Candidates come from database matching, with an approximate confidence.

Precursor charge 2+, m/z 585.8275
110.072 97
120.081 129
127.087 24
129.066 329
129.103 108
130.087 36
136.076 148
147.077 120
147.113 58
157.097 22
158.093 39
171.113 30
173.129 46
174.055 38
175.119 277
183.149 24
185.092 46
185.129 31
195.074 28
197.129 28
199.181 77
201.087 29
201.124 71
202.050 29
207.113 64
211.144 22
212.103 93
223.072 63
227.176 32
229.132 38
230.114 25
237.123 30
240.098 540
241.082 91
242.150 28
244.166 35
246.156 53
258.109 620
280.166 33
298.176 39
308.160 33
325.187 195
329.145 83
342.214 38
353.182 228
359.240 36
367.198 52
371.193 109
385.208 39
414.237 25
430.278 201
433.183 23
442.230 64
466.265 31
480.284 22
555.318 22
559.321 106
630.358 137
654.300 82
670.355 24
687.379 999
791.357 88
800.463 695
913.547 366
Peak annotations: 175.119 [y1], 246.156 [y2], 359.240 [y3], 430.278 [y4], 559.321 [y5], 280.166 [y5^2], 630.358 [y6], 687.379 [y7], 800.463 [y8], 913.547 [y9], 258.109 [b2], 371.193 [b3], 158.093 [y1-NH3], 229.132 [y2-NH3], 342.214 [y3-NH3], 670.355 [y7-NH3], 240.098 [b2-H2O], 241.082 [b2-NH3], 353.182 [b3-H2O], 466.265 [b4-H2O], 230.114 [a2], 129.066 [internal GA], 171.113 [internal LG], 185.129 [internal AL], 199.181 [internal IL-CO], 201.087 [internal AE], 227.176 [internal IL], 242.150 [internal QI], 329.145 [internal GAEA], 385.208 [internal AEAL]
Candidates: {"EQILGAEALAR": "firm"}
Modifications: none; Matched intensity: 73%; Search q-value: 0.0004; Neutral mass: 1169.640 Da

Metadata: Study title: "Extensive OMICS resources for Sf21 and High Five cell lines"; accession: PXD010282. Organisms in this study: Spodoptera frugiperda and Trichoplusia ni. Sample details: strain: Sf21; material: cells; extract: tryptic peptides, high pH reversed-phase prefractionated; method: MaxQuant Andromeda peak list, HCD FTMS. Digested with trypsin. These are deconvoluted peaks, so an ion of higher charge, the precursor included, can appear at its 1+ m/z.